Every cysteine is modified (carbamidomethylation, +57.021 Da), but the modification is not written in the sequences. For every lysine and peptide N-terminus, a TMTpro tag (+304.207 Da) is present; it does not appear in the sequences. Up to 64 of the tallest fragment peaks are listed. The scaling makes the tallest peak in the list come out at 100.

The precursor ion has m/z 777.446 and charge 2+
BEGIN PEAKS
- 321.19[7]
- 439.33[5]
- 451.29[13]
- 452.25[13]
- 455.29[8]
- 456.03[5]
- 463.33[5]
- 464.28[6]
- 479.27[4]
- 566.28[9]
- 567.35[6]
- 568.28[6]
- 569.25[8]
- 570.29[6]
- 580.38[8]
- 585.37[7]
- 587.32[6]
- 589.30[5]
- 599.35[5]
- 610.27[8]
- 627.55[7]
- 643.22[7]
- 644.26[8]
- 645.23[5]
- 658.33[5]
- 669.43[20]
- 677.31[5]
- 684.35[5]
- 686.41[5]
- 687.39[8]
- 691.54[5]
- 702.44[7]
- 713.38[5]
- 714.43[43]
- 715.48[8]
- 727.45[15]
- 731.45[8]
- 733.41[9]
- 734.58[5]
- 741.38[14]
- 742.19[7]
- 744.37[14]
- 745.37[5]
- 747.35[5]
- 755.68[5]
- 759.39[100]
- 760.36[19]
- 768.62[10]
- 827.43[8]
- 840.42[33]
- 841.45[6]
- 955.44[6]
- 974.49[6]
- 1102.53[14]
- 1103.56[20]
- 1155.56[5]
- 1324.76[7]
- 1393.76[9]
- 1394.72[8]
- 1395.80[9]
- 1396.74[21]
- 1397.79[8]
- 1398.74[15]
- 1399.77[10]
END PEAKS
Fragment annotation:
451.29: y1
452.25: b1
580.38: y2
599.35: b2
686.41: a3
714.43: b3
715.48: b3 isotope
727.45: y3
768.62: parent-H2O 2+
827.43: b4
840.42: y4
841.45: y4 isotope
955.44: y5
974.49: b5
1102.53: y6
1103.56: b6
Top hit: FFDLFEK (98%)
Mods: only the fixed ones; Monoisotopic mass: 1552.8787 Da; Explained intensity: 31%; Precursor neutral mass: 1552.877 Da

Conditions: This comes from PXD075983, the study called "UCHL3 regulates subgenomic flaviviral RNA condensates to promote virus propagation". Sample: Homo sapiens. The study asks which host proteins associate with Zika virus subgenomic flaviviral RNA (sfRNA) during infection. HEK293 cells expressing a BoxB-tagged sfRNA or a control RNA motif together with the BASU biotin ligase were infected with Zika virus or mock-infected, and biotinylated proteins were captured on streptavidin and quantified by isobaric-labelled LC-MS/MS. Conditions of this sample: strain: HEK293; material: streptavidin pulldown of cell lysate; extract: biotinylated proteins (BASU proximity labelling, streptavidin enrichment); mixed conditions: ZIKV sfRNA-BoxB or control RNA motif, Zika virus or mock infection. Protease used: trypsin. The peptide ions were fragmented by CID; the mass spectrometer was Q Exactive HF. Fragment m/z values are accurate only to about 0.5.